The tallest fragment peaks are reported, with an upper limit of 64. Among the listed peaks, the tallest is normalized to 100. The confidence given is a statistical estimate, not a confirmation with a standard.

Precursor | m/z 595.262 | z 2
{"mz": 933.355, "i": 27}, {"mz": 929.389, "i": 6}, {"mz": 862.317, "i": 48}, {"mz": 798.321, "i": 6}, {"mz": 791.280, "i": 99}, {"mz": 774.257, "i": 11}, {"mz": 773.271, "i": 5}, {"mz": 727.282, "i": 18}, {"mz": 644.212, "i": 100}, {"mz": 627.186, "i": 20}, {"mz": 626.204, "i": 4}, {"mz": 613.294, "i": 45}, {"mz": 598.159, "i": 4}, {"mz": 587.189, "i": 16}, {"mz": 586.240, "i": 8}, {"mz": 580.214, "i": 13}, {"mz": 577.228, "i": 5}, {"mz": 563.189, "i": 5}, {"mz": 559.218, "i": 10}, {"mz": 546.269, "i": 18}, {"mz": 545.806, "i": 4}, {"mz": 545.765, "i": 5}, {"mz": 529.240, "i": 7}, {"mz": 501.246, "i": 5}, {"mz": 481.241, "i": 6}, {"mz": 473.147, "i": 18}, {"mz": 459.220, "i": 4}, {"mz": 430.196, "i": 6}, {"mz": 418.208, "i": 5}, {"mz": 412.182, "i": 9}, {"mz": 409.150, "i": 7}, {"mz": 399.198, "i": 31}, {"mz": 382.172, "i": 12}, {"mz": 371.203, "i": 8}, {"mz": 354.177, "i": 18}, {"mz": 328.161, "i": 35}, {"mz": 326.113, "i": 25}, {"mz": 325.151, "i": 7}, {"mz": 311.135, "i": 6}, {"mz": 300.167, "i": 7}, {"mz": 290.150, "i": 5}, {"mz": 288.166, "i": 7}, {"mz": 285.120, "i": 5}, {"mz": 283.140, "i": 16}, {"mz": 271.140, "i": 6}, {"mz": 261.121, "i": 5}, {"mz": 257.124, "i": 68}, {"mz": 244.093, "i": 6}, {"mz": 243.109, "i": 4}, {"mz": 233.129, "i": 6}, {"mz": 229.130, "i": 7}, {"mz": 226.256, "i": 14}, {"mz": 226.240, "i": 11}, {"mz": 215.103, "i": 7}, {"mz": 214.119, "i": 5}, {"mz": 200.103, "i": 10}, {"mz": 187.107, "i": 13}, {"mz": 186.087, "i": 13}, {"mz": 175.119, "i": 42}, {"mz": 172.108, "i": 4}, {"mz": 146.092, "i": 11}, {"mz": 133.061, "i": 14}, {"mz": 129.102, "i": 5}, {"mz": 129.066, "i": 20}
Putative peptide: DVNTM[+15.9949]PGPTQN (90%)
Elemental formula: C47H76N14O20S; Calculated monoisotopic mass: 1188.5081 Da; Cleavages seen: 6 of 10; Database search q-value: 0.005; Peptide ends: one end was not made by the enzyme
Peak assignments: 133.061 -> y1, 187.107 -> a2, 215.103 -> b2, 243.109 -> y2-H2O, 244.093 -> y2-NH3, 261.121 -> y2, 311.135 -> b3-H2O, 412.182 -> b4-H2O, 430.196 -> b4, 459.220 -> y4, 559.218 -> b5-H2O, 577.228 -> b5, 613.294 -> y6

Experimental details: organism=Arabidopsis thaliana. The sample: strain: Col-0; genotype: wild type; material: root; treatment: abscisic acid (ABA); dose: 50 µM; time: 0 min; extract: phosphopeptide enrichment (HAMMOC). The peptides come from proteins digested with trypsin. The fragmentation method was HCD, and the measurements were made on Q Exactive.